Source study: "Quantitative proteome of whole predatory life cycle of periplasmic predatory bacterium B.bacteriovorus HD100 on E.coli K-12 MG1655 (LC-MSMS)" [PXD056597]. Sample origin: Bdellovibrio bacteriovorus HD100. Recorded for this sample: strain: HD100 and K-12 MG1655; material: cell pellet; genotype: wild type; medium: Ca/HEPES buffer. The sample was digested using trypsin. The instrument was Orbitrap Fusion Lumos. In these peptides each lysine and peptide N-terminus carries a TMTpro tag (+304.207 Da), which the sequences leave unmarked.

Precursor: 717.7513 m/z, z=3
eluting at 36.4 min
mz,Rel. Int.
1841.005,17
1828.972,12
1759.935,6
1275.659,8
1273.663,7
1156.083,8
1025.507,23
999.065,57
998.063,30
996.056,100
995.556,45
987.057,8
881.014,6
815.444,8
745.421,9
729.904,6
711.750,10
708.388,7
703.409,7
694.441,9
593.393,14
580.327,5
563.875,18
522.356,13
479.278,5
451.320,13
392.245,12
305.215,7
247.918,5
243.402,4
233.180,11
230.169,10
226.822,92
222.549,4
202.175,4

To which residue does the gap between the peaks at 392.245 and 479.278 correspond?
Measured gap 87.033 versus residue mass 87.032: a match to serine (S).

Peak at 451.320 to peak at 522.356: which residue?
The interval measures 71.036 and matches alanine (A), residue mass 71.037.

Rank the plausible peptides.
SSTQTTDKTAAK
Reliability: 99%

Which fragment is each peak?
1025.507 [b7+]; 563.875 [y5++]; 593.393 [y3+]; 522.356 [y2+]; 451.320 [y1+]; 392.245 [b1+]; 711.750 [precursor-H2O+++]; 694.441 [y4+]; 815.444 [b10++]; 708.388 [b4+]; 305.215 [tag ion]; 580.327 [b3+]; 479.278 [b2+]

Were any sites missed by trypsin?
The chain stayed uncut after K8, which makes 1.